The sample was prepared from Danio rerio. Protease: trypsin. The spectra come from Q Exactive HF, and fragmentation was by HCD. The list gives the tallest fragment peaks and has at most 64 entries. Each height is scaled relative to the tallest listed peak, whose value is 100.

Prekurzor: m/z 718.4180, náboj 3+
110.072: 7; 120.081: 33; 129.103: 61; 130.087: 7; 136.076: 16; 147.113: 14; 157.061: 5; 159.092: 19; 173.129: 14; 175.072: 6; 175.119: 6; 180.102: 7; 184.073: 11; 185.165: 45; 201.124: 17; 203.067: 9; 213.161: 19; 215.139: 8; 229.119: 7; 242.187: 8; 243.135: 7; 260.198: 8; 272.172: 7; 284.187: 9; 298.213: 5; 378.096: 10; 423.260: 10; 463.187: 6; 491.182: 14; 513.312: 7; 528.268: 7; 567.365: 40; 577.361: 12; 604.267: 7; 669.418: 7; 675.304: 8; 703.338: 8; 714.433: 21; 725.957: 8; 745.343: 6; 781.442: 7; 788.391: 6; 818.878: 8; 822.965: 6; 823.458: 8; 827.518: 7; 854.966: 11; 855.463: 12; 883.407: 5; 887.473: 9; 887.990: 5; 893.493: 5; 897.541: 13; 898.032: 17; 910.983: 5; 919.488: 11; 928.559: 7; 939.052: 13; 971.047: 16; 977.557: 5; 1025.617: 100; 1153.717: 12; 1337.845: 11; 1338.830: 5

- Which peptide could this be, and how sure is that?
  VLM[Oxidation]DDLIALKPTIFPVVPR
Match confidence: near certain, 99%

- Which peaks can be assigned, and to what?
    1025.62 y9
  185.17 a2
  567.37 y5
  120.08 imm. F
  714.43 y6
  213.16 b2
  201.12 int. DL-28
  971.05 y17^2
  491.18 int. LM[Oxidation]DD
  939.05 y17-64^2
  897.54 y16^2
  1153.72 y10
  577.36 y10^2
  1337.85 y12
  378.10 int. M[Oxidation]DD
  284.19 y5^2
  725.96 y13^2
  215.14 int. TI
  703.34 b6
  823.46 b8-64
  242.19 int. LK
  669.42 y12^2
  513.31 y9^2
  229.12 int. DL
  272.17 y2
  827.52 y7
  928.56 y8
  175.12 y1
  298.21 int. LIA

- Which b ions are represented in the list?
  b2 and b6.

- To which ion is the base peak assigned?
  At m/z 1025.617 the ion is y9, which denotes the last 9 residues (PTIFPVVPR), charge 1+.